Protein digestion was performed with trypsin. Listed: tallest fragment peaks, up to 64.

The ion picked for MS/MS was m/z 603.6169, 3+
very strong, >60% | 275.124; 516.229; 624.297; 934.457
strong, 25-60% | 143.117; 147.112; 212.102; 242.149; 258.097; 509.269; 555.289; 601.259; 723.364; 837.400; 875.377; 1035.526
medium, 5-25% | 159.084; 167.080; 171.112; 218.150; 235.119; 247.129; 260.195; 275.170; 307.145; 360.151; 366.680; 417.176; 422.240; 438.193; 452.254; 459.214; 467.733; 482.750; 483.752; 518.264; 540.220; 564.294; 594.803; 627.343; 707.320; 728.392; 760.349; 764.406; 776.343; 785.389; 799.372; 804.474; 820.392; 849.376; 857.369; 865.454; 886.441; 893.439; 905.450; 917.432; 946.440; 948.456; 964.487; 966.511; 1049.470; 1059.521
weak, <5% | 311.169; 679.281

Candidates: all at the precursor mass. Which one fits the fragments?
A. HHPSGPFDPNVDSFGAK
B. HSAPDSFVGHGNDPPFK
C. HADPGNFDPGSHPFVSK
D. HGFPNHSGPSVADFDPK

Best fit: A
The b and y ions that match come to 17 for A, 1 for B, 1 for C and 1 for D.

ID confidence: very high
Peak assignments: 147.112 is y1, 218.150 is y2, 275.170 is y3, 422.240 is y4, 509.269 is y5, 624.297 is y6, 723.364 is y7, 837.400 is y8, 934.457 is y9, 467.733 is y9++, 275.124 is b2, 459.214 is b4, 516.229 is b5, 307.145 is b6++, 760.349 is b7, 875.377 is b8, 438.193 is b8++, 917.432 is y9-NH3, 857.369 is b8-H2O, 247.129 is a2, 212.102 is int. PN, 235.119 is int. HP, 311.169 is int. PNV, 360.151 is int. PFD, 417.176 is int. GPFD, 601.259 is int. PSGPFD